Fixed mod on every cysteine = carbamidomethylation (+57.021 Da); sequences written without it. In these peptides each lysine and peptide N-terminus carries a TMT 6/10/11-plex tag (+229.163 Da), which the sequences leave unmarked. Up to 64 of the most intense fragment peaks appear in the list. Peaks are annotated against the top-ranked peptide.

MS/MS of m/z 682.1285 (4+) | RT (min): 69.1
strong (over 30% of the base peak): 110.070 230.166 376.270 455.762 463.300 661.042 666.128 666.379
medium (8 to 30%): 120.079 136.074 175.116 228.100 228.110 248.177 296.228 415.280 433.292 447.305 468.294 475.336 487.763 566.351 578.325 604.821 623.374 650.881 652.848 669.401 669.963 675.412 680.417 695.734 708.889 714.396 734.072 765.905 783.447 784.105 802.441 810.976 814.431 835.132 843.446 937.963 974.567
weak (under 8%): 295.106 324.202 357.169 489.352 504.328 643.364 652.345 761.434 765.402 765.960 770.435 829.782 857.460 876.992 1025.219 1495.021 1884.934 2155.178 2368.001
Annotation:
| m/z | ion |
|---|---|
| 666.379 | p-CH4SO++++ M+1 |
| 666.128 | p-CH4SO++++ |
| 230.166 | tag ion |
| 463.300 | y2 |
| 376.270 | y1 |
| 136.074 | imm Y |
| 578.325 | y3 |
| 566.351 | y6++ |
| 810.976 | y10++ |
| 487.763 | b7++ |
| 623.374 | y7++ |
| 468.294 | y4++ |
| 669.401 | int. PVKD |
Proposed peptide: M(+15.99)GVGRLDMYVLNPVKDSK (confidence 85%)
Molecular formula: C112[13C]12H208N27[15N]3O33S2
Precursor error: -15.6 ppm
Cleavages seen: 8 of 17
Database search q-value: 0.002
Organism: Mus musculus
Neutral mass: 2724.485 Da
Residues the ladder does not order: M1-D7, Y9-L11, P13-V14

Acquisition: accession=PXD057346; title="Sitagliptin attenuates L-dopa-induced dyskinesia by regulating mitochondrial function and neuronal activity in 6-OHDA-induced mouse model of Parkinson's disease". Source organism: Mus musculus. Recorded for this sample: run type: fraction series; material: striatum; mixed conditions: vehicle + L-dopa and sitagliptin + L-dopa; fraction: fraction 03. Proteins were cut into peptides with trypsin. The instrument was Orbitrap Exploris 240, and the fragmentation method was HCD.